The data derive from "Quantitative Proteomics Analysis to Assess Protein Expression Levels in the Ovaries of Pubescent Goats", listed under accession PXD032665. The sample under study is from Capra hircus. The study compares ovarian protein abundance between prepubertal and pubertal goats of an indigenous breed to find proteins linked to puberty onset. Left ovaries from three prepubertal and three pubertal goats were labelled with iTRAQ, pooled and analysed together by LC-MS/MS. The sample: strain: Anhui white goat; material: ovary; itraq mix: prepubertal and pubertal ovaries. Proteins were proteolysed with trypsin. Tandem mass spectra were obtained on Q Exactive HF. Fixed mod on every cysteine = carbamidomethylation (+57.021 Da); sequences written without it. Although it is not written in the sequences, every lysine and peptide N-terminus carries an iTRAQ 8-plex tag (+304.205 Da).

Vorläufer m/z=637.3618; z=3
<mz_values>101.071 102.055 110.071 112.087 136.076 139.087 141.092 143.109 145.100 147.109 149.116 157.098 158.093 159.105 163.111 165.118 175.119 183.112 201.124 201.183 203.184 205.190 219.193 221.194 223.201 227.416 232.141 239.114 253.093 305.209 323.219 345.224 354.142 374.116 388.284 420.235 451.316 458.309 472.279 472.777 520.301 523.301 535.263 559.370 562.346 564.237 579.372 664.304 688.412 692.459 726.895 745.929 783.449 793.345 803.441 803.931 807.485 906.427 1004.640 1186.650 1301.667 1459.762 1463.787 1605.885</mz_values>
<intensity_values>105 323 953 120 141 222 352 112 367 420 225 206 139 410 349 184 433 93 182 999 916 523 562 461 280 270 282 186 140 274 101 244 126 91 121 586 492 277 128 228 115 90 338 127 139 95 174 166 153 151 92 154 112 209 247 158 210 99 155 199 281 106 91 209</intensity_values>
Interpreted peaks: 102.055 = immonium E | 112.087 = immonium R-NH3 | 158.093 = y1-NH3+ | 175.119 = y1+ | 232.141 = y2+ | 345.224 = y3+ | 374.116 = int DEE | 420.235 = b1+ | 458.309 = y4+ | 535.263 = b2+ | 559.370 = y7++ | 664.304 = b3+ | 688.412 = y9++ | 726.895 = b7++ | 745.929 = y10++ | 783.449 = b8++ | 793.345 = b4+ | 906.427 = b5+ | 1004.640 = y6+
Peptide call: N[+0.9840]DEELNKLLGR
Estimated confidence: very strong, 99%
Chemical formula: C68[13C]14H140N22[15N]2O27 | Monoisotopic mass: 1909.0730 Da | Bond coverage: 9 of 10 | Observed mass: 1909.064 Da | Order taken from the database: N6-K7